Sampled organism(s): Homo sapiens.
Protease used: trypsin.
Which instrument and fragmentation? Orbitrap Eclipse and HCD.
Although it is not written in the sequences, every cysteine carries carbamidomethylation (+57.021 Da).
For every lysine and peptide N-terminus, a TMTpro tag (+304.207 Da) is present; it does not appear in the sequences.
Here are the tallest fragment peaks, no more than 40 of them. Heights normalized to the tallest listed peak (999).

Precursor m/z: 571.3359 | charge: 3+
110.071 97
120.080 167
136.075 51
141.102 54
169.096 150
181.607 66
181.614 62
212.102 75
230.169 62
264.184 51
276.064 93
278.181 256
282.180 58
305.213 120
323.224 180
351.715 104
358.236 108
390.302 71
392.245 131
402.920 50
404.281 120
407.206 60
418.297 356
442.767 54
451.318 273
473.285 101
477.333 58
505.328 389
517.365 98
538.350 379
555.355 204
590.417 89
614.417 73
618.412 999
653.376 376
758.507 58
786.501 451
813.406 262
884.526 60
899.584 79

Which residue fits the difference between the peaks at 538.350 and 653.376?
The gap amounts to 115.026; the matching residue is aspartate (D) at residue mass 115.027.

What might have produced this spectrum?
SLLPALCDSK (confidence 99%)

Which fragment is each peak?
141.10 → internal PA-CO
169.10 → internal PA
276.06 → internal CD
282.18 → internal LPA
305.21 → cleaved tag
392.25 → b1
407.21 → y4 2+
451.32 → y1
477.33 → a2
505.33 → b2
538.35 → y2
590.42 → a3
618.41 → b3
653.38 → y3
758.51 → a5
786.50 → b5
813.41 → y4
899.58 → b6

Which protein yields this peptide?
DNA repair nuclease/redox regulator APEX1 (APEX1, P27695), residues 290 to 299.